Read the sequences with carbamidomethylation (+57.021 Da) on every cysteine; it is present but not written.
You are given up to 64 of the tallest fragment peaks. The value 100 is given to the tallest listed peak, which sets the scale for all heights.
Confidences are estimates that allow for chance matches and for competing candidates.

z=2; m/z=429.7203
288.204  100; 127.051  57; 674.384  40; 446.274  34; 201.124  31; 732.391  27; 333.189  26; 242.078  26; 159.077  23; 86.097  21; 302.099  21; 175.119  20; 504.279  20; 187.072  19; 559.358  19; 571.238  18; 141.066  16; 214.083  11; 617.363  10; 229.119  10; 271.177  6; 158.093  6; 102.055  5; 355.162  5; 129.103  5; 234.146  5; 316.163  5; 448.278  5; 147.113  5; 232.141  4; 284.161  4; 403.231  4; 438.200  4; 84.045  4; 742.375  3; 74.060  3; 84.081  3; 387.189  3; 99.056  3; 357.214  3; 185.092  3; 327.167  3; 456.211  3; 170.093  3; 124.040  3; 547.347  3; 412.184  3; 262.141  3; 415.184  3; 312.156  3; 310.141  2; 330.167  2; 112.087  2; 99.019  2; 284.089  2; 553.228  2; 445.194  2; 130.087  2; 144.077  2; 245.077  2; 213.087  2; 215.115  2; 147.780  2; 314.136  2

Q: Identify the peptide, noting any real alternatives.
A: (ac)-NLGEDIR, almost certain

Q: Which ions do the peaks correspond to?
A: 84.05: immonium E-H2O, 86.10: immonium L/I, 102.06: immonium E, 112.09: immonium R-NH3, 158.09: y1-NH3, 175.12: y1, 271.18: y2-NH3, 284.09: GED-H2O internal, 288.20: y2, 302.10: GED internal, 310.14: b3-NH3, 327.17: b3, 403.23: y3, 415.18: LGED internal, 438.20: b4-H2O, 456.21: b4, 553.23: b5-H2O, 571.24: b5

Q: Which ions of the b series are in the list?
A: b3, b4 and b5.

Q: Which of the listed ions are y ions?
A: y1, y2 and y3.

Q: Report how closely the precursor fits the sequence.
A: theoretical_mz=429.7194; error=+2.0 ppm.

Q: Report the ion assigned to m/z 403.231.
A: At m/z 403.231: y3, corresponding to the last 3 residues (DIR), charge 1+.